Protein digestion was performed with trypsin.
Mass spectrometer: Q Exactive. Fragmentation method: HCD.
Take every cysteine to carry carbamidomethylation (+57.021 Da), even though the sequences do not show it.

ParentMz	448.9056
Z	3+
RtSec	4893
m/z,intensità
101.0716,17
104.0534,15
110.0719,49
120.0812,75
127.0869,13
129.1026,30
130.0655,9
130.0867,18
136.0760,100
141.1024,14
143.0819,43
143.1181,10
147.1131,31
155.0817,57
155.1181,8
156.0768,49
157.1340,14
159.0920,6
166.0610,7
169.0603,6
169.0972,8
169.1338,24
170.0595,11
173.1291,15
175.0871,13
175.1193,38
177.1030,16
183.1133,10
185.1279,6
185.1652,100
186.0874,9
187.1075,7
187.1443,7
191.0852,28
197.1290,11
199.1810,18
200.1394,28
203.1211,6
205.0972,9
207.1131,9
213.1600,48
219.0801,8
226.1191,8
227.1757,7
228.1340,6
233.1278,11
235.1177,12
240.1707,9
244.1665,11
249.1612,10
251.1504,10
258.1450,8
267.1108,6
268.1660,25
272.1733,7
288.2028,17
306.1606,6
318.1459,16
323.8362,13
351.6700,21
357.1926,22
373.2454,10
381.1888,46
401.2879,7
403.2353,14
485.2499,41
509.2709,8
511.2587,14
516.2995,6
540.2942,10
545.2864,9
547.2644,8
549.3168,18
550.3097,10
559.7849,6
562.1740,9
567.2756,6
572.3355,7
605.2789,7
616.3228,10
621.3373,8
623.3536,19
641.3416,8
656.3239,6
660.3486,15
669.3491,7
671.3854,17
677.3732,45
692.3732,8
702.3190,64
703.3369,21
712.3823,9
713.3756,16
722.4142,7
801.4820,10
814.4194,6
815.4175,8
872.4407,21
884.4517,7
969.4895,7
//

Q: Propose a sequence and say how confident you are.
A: VIYPGLPSHPQH
Match confidence: confident, 99%

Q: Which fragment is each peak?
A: 156.0768 -> y1; 381.1888 -> y3; 605.2789 -> y5; 351.6700 -> y6(2+); 815.4175 -> y7; 872.4407 -> y8; 969.4895 -> y9; 485.2499 -> y9(2+); 323.8362 -> y9(3+); 213.1600 -> b2; 267.1108 -> y2-NH3; 185.1652 -> a2; 268.1660 -> PGL internal; 318.1459 -> YPG internal; 547.2644 -> PSHPQ internal; 101.0716 -> Imm-Q; 110.0719 -> Imm-H; 136.0760 -> Imm-Y